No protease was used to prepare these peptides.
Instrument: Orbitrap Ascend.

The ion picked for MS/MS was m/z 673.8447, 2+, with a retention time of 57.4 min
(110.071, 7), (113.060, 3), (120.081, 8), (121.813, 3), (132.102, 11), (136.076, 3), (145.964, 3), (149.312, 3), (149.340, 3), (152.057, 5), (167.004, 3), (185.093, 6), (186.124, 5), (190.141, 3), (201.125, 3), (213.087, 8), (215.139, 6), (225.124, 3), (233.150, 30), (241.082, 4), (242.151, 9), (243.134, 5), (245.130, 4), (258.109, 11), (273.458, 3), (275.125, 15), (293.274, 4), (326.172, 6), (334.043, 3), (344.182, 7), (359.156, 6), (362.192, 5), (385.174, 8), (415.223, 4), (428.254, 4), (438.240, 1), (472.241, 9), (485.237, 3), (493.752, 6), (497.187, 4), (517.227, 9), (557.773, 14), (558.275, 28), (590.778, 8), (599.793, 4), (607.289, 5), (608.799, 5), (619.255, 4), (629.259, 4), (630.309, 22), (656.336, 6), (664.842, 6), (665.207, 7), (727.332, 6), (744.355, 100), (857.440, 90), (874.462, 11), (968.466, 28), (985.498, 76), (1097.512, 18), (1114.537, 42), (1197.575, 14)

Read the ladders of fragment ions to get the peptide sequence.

In neutral form, the 2+ precursor at m/z 673.8447 has a mass of 1345.675 Da.

From the C-terminus, the y series, with water plus one proton (19.018) as its origin:
y1 132.102: +113.084 = L/I
y2 233.150: +101.048 = T
y3 362.192: +129.042 = E
Subtracting the last y ion from MH+: 984.49 = a stretch of undetermined residues

Here is the b series, read from the N-terminus and starting from a proton (1.007):
b2 275.125: +274.118 = tentatively H + H
b4 517.227: +242.102 = a gap that fits N + Q (order open)
b5 630.309: +113.082 = L/I
b6 744.355: +114.046 = N
b7 857.440: +113.085 = L/I
b8 985.498: +128.058 = Q
b9 1114.537: +129.039 = E
From the end of the b ladder to the whole peptide (MH+, less water): 214.13 = a gap that fits L/I + T (order open)

Result: {274.118}{242.102}LNLQETL, incomplete where a mass is shown. Each L may be isoleucine.

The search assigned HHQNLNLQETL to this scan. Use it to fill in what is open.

274.118 = HH (calculated 274.118)
242.102 = QN (calculated 242.102)
Its calculated mass is 1345.674 Da, and the precursor gives 1345.675.

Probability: 0.99
Assigned peaks: y1+ (132.10), y2+ (233.15), y3+ (362.19), b2+ (275.13), b4+ (517.23), b5+ (630.31), b6+ (744.36), b7+ (857.44), b8+ (985.50), b9+ (1114.54), b9++ (557.77), y2-H2O+ (215.14), y3-H2O+ (344.18), y4-H2O+ (472.24), b3-H2O+ (385.17), b6-NH3+ (727.33), b8-NH3+ (968.47), b9-NH3+ (1097.51), b10-H2O+ (1197.58), prec-H2O++ (664.84), int. LQ (242.15), int. QE (258.11), int. QET (359.16), int. NLQE (485.24), immonium H (110.07)